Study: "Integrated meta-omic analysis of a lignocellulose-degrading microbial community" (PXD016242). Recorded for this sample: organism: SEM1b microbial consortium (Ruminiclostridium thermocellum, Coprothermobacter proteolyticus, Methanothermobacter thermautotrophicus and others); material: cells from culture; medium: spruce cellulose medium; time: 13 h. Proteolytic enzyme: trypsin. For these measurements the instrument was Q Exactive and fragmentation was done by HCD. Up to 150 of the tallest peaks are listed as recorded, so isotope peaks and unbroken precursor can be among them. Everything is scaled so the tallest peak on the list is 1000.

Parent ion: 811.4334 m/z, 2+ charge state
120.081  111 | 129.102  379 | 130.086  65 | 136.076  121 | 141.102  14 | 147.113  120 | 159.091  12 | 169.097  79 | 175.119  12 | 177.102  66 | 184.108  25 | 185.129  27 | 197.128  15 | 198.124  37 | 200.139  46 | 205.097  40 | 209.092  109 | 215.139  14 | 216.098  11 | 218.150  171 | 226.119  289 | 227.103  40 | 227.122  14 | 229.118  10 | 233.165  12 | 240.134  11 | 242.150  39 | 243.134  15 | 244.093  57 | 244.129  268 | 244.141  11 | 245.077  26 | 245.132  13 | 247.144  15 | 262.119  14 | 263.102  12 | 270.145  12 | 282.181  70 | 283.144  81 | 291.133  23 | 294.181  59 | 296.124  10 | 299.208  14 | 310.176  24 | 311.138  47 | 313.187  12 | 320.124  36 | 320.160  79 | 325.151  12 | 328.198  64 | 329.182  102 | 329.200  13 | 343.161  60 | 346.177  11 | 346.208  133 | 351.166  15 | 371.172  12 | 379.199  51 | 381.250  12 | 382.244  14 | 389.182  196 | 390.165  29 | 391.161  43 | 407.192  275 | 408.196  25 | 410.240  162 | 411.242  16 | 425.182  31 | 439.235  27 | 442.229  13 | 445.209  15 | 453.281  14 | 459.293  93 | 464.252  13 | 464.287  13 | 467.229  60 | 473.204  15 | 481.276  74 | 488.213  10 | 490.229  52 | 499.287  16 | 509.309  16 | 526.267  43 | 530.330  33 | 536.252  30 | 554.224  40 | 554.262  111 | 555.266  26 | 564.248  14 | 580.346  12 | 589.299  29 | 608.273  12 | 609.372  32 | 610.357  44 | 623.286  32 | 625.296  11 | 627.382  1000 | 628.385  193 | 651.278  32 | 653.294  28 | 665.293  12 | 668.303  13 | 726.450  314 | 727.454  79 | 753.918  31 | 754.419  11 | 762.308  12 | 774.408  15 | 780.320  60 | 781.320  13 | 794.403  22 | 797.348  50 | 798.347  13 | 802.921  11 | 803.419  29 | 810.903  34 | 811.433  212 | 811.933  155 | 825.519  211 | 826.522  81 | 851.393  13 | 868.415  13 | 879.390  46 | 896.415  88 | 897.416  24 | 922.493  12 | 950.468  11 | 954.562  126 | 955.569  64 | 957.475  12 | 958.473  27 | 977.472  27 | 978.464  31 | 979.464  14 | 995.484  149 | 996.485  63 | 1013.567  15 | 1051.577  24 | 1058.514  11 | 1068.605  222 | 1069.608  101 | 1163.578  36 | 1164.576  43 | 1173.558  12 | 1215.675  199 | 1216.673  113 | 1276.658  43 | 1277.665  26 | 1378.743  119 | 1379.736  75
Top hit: DKYFNEVVPALQAK
Estimated confidence: confident, 99%
Monoisotopic mass: 1620.8512 Da; Error: +0.7 ppm; Matched intensity: 86%; Taxon: Acetivibrio thermocellus; Order not fixed by the main ion series: none
Assigned peaks: y(1) (147.113), y(2) (218.150), y(3) (346.208), y(4) (459.293), y(5) (530.330), y(6) (627.382), y(7) (726.450), y(8) (825.519), y(9) (954.562), y(10) (1068.605), y(11) (1215.675), y(12) (1378.743), y(13)++ (753.918), b(2) (244.129), b(3) (407.192), b(4) (554.262), b(5) (668.303), b(6) (797.348), b(7) (896.415), b(8) (995.484), b(10) (1163.578), b(11) (1276.658), y(1)-H2O (129.102), y(1)-NH3 (130.086), y(2)-H2O (200.139), y(3)-H2O (328.198), y(3)-NH3 (329.182), y(6)-NH3 (610.357), y(10)-NH3 (1051.577), b(2)-H2O (226.119), b(2)-NH3 (227.103), b(3)-H2O (389.182), b(3)-NH3 (390.165), b(4)-H2O (536.252), b(5)-NH3 (651.278), b(6)-NH3 (780.320), b(7)-NH3 (879.390), b(8)-H2O (977.472), b(8)-NH3 (978.464), a(3) (379.199), a(4) (526.267), a(7) (868.415), p-NH3++ (802.921), p++ (811.433), internal-PA-CO (141.102), internal-PA (169.097), internal-AL (185.129), internal-VP (197.128), internal-NE-CO (216.098), internal-EV (229.118), internal-LQ (242.150), internal-NE (244.093), internal-FN (262.119), internal-PAL (282.181), internal-YF-CO (283.144), internal-YF (311.138), internal-ALQ (313.187), internal-NEV-H2O (325.151), internal-NEV (343.161), internal-VPAL (381.250), internal-FNE (391.161), internal-PALQ (410.240), internal-YFN (425.182), internal-KYF (439.235), internal-NEVV (442.229), internal-PALQA (481.276), internal-FNEV (490.229), internal-YFNE (554.224), F immonium (120.081), Y immonium (136.076), b(2)-H2O iso1 (227.122), b(2) iso1 (245.132), y(3)-H2O iso1 (329.200), b(3) iso1 (408.196), internal-PALQ iso1 (411.242), b(4) iso1 (555.266), y(6) iso1 (628.385), y(7) iso1 (727.454), y(13)++ iso1 (754.419), b(6)-NH3 iso1 (781.320), b(6) iso1 (798.347), p++ iso1 (811.933), y(8) iso1 (826.522), b(7) iso1 (897.416), y(9) iso1 (955.569), b(8)-NH3 iso1 (979.464), b(8) iso1 (996.485), y(10) iso1 (1069.608), b(10) iso1 (1164.576), y(11) iso1 (1216.673), b(11) iso1 (1277.665), y(12) iso1 (1379.736)